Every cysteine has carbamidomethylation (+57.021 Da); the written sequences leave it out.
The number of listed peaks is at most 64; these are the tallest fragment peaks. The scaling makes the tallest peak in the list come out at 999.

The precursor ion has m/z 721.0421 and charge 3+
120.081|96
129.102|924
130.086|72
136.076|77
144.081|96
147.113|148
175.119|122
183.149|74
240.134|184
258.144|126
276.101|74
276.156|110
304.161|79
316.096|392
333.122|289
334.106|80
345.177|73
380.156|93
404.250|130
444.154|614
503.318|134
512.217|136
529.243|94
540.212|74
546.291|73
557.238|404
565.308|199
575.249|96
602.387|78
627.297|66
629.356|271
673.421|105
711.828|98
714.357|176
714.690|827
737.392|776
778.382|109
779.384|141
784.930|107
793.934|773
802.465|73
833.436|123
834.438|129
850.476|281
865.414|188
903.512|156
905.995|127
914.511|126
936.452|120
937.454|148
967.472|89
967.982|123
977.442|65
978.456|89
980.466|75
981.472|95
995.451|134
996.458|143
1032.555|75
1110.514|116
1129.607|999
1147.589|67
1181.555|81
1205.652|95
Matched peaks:
mz,ion
147.11,y1+ +K
276.16,y2+ +E
404.25,y3+ +K
503.32,y4+ +V
602.39,y5+ +V
673.42,y6+ +A
802.47,y7+ +E
903.51,y8+ +T
1032.56,y9+ +E
1129.61,y10+ +P
565.31,y10++
629.36,y11++ +K
737.39,y13++ +SE
793.93,y14++ +I
850.48,y15++ +L
914.51,y16++ +Q
334.11,b3+ +EGM[Oxidation]
575.25,b5+ +QL
129.10,y1-H2O+
130.09,y1-NH3+
258.14,y2-H2O+
784.93,y14-H2O++
906.00,y16-NH3++
316.10,b3-H2O+
444.15,b4-H2O+
557.24,b5-H2O+
276.10,int. M[Oxidation]Q
333.12,int. GM[Oxidation]Q
345.18,int. SEK
627.30,int. PETEAV
Interpretation: EGM[Oxidation]QLISEKPETEAVVKEK
Reliability: 99%
Close rivals: -
Mods: oxidation on M3; Explained intensity: 64%; Backbone bonds with an ion: 15 of 18; From protein: Spectrin beta chain, non-erythrocytic 1 (SPTBN1, Q01082); Location: 1336-1354; Protein's organism: Homo sapiens; Measured neutral mass: 2160.104 Da

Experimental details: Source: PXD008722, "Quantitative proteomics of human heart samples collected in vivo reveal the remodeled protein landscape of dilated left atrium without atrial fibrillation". Sample species: Homo sapiens. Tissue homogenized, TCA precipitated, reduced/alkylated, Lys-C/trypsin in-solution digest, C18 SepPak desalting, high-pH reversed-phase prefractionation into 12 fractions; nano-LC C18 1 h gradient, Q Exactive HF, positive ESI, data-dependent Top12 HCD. Experimental condition: material: right atrium biopsy; clinical group: mitral valve regurgitation; fraction: 9. The digesting enzyme was trypsin. The peptide ions were fragmented by HCD.